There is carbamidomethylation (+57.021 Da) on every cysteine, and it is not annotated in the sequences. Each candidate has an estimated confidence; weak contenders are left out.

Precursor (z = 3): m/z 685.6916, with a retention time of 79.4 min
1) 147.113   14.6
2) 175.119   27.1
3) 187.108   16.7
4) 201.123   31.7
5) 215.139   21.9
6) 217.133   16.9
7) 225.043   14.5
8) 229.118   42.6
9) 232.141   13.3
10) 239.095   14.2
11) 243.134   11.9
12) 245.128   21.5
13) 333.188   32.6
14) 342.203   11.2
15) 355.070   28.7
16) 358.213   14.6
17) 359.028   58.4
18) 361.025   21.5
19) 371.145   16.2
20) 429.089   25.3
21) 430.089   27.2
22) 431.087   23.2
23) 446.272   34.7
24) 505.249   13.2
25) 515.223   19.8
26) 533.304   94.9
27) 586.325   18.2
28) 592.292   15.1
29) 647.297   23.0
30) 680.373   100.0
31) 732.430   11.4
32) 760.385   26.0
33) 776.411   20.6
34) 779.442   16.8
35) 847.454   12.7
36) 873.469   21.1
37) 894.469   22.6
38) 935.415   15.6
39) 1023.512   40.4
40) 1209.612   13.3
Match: IDLPFLM[Oxidation]SVEDVFSITGR (confidence 99%)
PTMs: oxidation on M7 | Monoisotopic mass: 2054.0394 Da | Matched intensity: 59% | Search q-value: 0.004 | Source protein: Elongation factor Tu (tuf, L7VVM9) | Species: Thermoclostridium stercorarium | Neutral mass: 2054.053 Da | Peptide ends: one end was not made by the enzyme
Matched peaks:
m/z 175.119: y1
m/z 187.108: internal SV
m/z 201.123: a2
m/z 215.139: internal IT
m/z 217.133: internal PF-CO
m/z 229.118: b2
m/z 232.141: y2
m/z 245.128: internal PF
m/z 333.188: y3
m/z 342.203: b3
m/z 358.213: internal LPF
m/z 446.272: y4
m/z 505.249: internal PFLM[Oxidation]
m/z 533.304: y5
m/z 586.325: b5
m/z 680.373: y6
m/z 779.442: y7
m/z 894.469: y8
m/z 1023.512: y9
m/z 1209.612: y11

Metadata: The sample: organism: SEM1b microbial consortium (Ruminiclostridium thermocellum, Coprothermobacter proteolyticus, Methanothermobacter thermautotrophicus and others); material: cells from culture; medium: spruce cellulose medium; time: 23 h. Proteins were digested with trypsin. Mass spectrometer: Q Exactive. Fragmentation method: HCD.